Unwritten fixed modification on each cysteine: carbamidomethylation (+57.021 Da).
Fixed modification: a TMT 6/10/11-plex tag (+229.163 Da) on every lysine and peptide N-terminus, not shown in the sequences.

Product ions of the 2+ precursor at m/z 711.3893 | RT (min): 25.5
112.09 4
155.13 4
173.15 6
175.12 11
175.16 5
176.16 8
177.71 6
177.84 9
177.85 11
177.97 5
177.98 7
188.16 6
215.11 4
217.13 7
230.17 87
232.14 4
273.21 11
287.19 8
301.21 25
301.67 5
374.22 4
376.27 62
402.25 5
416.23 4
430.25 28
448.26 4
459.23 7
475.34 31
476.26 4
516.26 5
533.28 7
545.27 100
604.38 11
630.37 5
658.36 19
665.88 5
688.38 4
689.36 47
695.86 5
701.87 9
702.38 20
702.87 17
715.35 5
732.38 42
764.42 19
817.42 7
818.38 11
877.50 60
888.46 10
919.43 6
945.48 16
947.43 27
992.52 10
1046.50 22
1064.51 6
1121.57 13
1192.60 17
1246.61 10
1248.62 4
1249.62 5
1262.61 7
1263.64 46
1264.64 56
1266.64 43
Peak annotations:
ion	m/z
y1	376.27
y2	475.34
y3	604.38
y4	764.42
y5	877.50
y6	992.52
y7	1121.57
b1	301.21
b2	430.25
b3	545.27
b4	658.36
b5	818.38
b6	947.43
b7	1046.50
a1	273.21
a2	402.25
a4	630.37
a6	919.43
precursor-H2O^2	702.38
precursor-NH3^2	702.87
intact tag	230.17
Leading candidate: AEDLCEVK
Assignment confidence: 99%
PTMs: only the fixed ones
Calculated monoisotopic mass: 1420.7638 Da
Precursor mass error: +0.2 ppm
Backbone bonds with an ion: 7 of 7
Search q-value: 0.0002
Taxon: Oceanidesulfovibrio marinus
Order not shown by the fragments: none

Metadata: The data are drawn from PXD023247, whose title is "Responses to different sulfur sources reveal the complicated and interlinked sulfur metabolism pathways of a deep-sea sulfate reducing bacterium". Sample species: Oceanidesulfovibrio marinus. Sample details: run type: fraction series; strain: CS1; material: cells. Cleavage enzyme: trypsin. Instrument: Q Exactive Plus; fragmentation: HCD.